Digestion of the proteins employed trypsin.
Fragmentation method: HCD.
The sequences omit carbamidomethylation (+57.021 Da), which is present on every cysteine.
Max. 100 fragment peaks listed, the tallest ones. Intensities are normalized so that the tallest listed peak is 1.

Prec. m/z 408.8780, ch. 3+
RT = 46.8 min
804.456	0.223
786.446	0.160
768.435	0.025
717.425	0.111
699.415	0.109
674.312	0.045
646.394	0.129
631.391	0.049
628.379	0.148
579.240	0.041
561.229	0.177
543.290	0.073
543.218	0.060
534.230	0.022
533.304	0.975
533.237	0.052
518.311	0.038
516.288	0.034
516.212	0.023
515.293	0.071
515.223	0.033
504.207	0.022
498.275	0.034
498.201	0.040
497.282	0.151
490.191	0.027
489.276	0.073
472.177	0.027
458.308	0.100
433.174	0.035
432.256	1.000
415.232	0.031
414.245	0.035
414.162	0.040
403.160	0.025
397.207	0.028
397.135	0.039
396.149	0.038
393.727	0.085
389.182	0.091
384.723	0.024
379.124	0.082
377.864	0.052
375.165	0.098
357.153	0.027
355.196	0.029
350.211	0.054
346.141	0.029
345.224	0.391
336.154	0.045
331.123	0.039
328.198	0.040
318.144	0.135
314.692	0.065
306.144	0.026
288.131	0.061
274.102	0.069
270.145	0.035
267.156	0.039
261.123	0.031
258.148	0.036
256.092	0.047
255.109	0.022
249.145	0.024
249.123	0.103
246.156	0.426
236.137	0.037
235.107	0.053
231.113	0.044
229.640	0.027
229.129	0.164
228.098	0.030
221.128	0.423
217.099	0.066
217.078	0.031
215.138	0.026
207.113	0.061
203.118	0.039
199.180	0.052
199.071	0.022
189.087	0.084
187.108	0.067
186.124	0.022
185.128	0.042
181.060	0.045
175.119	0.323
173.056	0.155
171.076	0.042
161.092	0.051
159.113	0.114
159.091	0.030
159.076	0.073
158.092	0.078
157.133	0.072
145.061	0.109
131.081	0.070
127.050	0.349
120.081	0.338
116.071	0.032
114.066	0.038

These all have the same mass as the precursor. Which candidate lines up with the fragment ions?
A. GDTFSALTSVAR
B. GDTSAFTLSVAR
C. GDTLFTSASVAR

A
Series b and y, matched ions: 11 for A, 8 for B and 6 for C.

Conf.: near certain
Explained peaks: 175.12 y_1, 246.16 y_2, 345.22 y_3, 432.26 y_4, 533.30 y_5, 267.16 y_5²⁺, 717.43 y_7, 804.46 y_8, 173.06 b_2, 274.10 b_3, 579.24 b_6, 158.09 y_1-NH3, 229.13 y_2-NH3, 328.20 y_3-NH3, 414.25 y_4-H2O, 415.23 y_4-NH3, 515.29 y_5-H2O, 258.15 y_5-H2O²⁺, 628.38 y_6-H2O, 314.69 y_6-H2O²⁺, 699.42 y_7-H2O, 350.21 y_7-H2O²⁺, 786.45 y_8-H2O, 393.73 y_8-H2O²⁺, 256.09 b_3-H2O, 403.16 b_4-H2O, 490.19 b_5-H2O, 561.23 b_6-H2O, 674.31 b_7-H2O, 145.06 a_2, 131.08 SA-CO internal, 157.13 AL-CO internal, 159.08 SA internal, 159.11 SV-CO internal, 161.09 TS-CO internal, 171.08 TS-H2O internal, 185.13 AL internal, 187.11 SV internal, 189.09 TS internal, 207.11 FS-CO internal, 215.14 LT internal, 217.10 FS-H2O internal, 221.13 TF-CO internal, 231.11 TF-H2O internal, 235.11 FS internal, 249.12 TF internal, 288.13 FSA-H2O internal, 306.14 FSA internal, 318.14 TFS-H2O internal, 336.15 TFS internal, 120.08 imm(F)